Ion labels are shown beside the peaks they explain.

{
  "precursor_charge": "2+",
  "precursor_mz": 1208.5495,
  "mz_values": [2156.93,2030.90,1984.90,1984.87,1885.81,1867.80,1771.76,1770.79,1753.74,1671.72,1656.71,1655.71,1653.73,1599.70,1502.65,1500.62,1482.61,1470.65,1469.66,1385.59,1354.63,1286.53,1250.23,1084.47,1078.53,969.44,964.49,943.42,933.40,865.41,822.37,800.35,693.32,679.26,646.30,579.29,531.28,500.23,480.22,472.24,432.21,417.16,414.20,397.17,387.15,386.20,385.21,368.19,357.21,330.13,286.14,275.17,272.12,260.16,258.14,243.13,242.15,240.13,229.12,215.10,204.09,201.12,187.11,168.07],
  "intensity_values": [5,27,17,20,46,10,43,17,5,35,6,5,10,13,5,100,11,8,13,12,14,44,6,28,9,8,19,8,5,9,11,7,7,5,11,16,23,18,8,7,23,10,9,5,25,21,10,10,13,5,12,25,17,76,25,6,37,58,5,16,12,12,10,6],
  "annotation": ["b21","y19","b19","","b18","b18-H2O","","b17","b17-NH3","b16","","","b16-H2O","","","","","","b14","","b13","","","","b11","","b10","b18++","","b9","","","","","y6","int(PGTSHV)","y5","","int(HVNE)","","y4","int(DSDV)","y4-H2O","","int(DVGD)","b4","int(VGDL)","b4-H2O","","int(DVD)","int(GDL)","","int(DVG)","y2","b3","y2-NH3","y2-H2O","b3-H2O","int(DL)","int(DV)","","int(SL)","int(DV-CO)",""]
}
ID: GSLQPGTSHVNEFDSDVDVGDLQ
How sure: confident
Competing matches: nothing close
Mods: none
Calculated mass: 2415.0826 Da
Error: +0.8 ppm
Observed mass: 2415.084 Da
Termini: one end was not made by the enzyme

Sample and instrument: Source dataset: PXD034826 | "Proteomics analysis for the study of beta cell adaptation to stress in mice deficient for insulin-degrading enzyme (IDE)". This one is from Mus musculus. Sample details: strain: NOD; material: pancreatic islets. The proteins were cleaved with trypsin. These spectra were measured on timsTOF. Processing: isotope clusters collapsed and converted to charge 1; other peaks left as measured.